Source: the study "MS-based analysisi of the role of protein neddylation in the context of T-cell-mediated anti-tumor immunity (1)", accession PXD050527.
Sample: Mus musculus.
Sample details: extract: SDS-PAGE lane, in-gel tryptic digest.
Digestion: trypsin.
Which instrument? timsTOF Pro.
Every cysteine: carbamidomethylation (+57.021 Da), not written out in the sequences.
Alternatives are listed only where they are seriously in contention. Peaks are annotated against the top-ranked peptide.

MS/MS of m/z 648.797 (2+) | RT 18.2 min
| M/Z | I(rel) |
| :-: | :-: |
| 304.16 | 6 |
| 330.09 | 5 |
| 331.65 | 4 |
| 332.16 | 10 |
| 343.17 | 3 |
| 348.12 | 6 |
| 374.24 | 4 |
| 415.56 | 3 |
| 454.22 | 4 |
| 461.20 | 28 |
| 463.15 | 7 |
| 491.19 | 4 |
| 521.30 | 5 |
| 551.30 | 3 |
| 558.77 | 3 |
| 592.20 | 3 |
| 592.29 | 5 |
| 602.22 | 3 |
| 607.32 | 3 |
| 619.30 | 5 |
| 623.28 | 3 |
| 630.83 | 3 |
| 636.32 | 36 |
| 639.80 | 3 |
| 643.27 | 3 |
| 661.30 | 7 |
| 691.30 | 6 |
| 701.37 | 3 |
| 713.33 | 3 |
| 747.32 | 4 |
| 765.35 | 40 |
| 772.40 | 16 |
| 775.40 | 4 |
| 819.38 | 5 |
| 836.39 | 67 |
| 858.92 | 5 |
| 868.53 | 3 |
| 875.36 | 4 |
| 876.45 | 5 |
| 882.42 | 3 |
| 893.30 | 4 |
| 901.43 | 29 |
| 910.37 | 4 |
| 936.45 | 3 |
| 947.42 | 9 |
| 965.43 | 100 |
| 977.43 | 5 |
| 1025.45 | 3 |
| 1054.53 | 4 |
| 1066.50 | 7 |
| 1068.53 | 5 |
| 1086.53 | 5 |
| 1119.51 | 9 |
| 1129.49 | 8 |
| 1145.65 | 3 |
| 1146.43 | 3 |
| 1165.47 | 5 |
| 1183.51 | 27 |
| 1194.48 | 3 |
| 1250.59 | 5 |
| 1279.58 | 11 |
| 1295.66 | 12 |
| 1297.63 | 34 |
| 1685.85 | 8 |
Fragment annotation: 374.24 y3, 636.32 y5, 765.35 y6, 836.39 y7, 965.43 y8, 1183.51 y9, 332.16 b2, 461.20 b3, 661.30 b5, 772.40 y7-CH4SO, 901.43 y8-CH4SO, 947.42 y8-H2O, 1119.51 y9-CH4SO, 348.12 int(W(+31.99)E), 463.15 int(AEDM(+15.99)), 491.19 int(EDM(+15.99)V)
Rank 1: LW(+31.99)EAEDM(+15.99)VQK (highly likely, 90%)
Modified residues: dioxidation on W2 and oxidation on M7 | Chemical formula: C55H85N13O21S | Cleavages seen: 6 of 9 | Protein: Mitotic spindle assembly checkpoint protein MAD1 (Mad1l1, Q9WTX8)